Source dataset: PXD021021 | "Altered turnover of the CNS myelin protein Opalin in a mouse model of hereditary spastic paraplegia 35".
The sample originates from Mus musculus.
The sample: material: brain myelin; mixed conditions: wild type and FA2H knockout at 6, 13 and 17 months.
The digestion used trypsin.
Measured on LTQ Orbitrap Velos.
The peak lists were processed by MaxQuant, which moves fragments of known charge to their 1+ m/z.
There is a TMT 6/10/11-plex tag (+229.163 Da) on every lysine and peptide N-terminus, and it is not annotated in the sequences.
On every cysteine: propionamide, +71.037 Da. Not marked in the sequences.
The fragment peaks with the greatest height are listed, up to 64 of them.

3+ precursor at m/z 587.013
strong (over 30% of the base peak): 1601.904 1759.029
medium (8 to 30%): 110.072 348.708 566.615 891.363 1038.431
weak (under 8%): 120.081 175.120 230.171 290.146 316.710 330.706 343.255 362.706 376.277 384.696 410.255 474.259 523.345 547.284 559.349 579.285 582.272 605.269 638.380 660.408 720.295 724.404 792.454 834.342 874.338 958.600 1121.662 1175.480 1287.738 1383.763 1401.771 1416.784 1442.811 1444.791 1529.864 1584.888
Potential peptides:
1) LEKEYFDK	90%
Theoretical neutral mass: 1758.0172 Da
Protein: NPC intracellular cholesterol transporter 1 (Npc1, O35604)
Protein positions: 390-397
Taxon: Mus musculus
Measured neutral mass: 1758.017 Da
Order not shown by the fragments: K3-E4, F6-D7
Ions assigned: 120.081 imm F | 230.171 whole tag | 343.255 b1 | 376.277 y1 | 958.600 b4 | 1121.662 b5 | 1287.738 y6 | 1383.763 b7 | 1416.784 y7 | 1759.029 parent